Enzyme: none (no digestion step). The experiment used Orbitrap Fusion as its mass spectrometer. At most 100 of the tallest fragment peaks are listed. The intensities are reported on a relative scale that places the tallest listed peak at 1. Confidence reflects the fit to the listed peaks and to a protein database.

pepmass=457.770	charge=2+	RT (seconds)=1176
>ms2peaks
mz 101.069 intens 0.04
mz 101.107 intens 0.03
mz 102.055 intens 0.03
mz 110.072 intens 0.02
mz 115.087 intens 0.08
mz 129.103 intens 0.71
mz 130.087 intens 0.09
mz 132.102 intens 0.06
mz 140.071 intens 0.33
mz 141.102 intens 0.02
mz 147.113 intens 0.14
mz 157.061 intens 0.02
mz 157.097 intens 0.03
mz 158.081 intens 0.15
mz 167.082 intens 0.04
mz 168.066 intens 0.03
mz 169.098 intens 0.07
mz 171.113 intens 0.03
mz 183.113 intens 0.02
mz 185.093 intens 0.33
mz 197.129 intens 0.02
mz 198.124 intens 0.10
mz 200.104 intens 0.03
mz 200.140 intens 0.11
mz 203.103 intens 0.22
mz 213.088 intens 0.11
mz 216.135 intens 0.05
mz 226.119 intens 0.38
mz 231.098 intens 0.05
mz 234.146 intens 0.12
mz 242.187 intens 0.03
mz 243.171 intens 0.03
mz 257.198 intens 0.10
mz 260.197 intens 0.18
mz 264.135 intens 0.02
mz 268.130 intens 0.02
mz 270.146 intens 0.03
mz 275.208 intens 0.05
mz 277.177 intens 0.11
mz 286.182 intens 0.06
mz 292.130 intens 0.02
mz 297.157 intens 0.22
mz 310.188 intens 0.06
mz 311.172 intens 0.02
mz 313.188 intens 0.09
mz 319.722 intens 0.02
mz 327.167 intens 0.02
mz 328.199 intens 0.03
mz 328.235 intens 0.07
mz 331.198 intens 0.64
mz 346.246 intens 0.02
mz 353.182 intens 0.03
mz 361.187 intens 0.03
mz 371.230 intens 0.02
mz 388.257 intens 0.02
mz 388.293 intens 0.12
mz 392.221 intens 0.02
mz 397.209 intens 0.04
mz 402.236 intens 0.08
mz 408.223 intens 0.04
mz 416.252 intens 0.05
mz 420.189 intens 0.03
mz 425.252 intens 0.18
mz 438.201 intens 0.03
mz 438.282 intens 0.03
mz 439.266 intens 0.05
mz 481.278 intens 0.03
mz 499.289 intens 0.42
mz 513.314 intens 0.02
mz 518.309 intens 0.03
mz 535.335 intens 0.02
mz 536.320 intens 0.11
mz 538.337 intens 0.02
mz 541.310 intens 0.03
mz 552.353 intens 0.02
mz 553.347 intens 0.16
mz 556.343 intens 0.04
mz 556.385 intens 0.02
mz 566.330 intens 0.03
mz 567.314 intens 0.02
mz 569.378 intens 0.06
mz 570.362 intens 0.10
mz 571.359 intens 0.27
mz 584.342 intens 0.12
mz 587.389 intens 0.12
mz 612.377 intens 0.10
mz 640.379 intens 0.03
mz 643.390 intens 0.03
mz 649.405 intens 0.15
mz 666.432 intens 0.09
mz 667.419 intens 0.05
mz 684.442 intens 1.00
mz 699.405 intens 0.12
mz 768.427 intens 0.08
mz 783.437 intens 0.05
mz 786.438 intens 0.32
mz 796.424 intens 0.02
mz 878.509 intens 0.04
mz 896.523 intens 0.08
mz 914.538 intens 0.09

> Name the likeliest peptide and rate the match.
{"KSSLPAPSK": 0.99}

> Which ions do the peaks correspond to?
a1 101.107, y1-H2O 129.103, y1-NH3 130.087, y1 147.113, b2-H2O 198.124, b2 216.135, y2 234.146, y3-H2O 313.188, y3 331.198, internal PAPS 353.182, a4 388.257, y4 402.236, b4 416.252, y5-H2O 481.278, y5 499.289, a6 556.343, b6-H2O 566.330, b6-NH3 567.314, b6 584.342, y6 612.377, y7 699.405, b8 768.427, y8 786.438, precursor 914.538

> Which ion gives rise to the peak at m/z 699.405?
m/z 699.405 is labelled y7, which refers to the last 7 residues (SLPAPSK), charge 1+.

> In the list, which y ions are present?
y1, y2, y3, y4, y5, y6, y7 and y8.